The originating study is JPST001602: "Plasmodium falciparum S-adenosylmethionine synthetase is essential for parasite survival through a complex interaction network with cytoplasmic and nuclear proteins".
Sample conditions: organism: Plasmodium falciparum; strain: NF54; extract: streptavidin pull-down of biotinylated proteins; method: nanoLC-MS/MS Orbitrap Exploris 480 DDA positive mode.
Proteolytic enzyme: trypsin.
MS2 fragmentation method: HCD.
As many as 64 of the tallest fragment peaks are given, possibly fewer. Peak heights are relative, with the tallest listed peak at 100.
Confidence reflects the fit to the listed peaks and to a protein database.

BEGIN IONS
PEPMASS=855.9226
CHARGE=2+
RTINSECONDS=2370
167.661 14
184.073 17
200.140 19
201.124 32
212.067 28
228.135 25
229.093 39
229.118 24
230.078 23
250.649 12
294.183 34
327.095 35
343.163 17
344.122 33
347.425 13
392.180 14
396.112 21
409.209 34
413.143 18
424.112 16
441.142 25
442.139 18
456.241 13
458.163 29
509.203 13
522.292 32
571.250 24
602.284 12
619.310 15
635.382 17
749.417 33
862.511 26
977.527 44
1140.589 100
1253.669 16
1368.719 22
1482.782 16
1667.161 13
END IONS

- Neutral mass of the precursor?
  First m/z − 1.00728, then × 2: 1709.831 Da.

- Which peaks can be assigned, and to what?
  294.183: y2+ +FK
409.209: y3+ +D
522.292: y4+ +L
635.382: y5+ +L
749.417: y6+ +N
862.511: y7+ +I
977.527: y8+ +D
1140.589: y9+ +Y
1253.669: y10+ +I
229.093: b2+ +NN
344.122: b3+ +D
458.163: b4+ +N
571.250: b5+ +I
392.180: y3-NH3+
212.067: b2-NH3+
327.095: b3-NH3+
441.142: b4-NH3+
200.140: internal NI-CO
201.124: internal DI-CO
228.135: internal NI
229.118: internal DI
230.078: internal ND
343.163: internal DNI

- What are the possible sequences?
  NNDNIYDINLLDFK
Posterior probability: 99%

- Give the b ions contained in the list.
  b2, b3, b4 and b5.

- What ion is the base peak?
  m/z 1140.589 represents y9+, namely the last 9 residues (YDINLLDFK), charge 1+.